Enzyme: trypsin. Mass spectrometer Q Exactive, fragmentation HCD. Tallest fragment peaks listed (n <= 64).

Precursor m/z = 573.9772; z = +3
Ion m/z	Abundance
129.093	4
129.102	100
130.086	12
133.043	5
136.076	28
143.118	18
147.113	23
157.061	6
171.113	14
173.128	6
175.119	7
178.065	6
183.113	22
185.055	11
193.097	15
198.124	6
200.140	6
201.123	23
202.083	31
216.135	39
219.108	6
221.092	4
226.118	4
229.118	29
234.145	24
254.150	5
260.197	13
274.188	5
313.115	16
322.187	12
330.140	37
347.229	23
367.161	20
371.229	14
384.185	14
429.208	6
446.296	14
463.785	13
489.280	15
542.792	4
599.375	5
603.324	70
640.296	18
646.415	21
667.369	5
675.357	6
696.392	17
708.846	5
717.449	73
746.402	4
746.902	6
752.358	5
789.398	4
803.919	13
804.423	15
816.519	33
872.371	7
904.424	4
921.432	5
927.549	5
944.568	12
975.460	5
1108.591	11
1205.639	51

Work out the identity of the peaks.
147.11 is y1 | 260.20 is y2 | 446.30 is y4 | 696.39 is y6 | 1108.59 is y10 | 1205.64 is y11 | 603.32 is y11 2+ | 667.37 is y12 2+ | 746.40 is y14 2+ | 803.92 is y15 2+ | 229.12 is b2 | 129.10 is y1-H2O | 130.09 is y1-NH3 | 201.12 is a2 | 136.08 is imm Y | 746.90 is y14 2+ iso1 | 804.42 is y15 2+ iso1

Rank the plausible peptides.
IDASKPPDTVYSSVLK
Chance of being right: 0.99

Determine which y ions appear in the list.
y1, y2, y4, y6, y10, y11, y12, y14 and y15.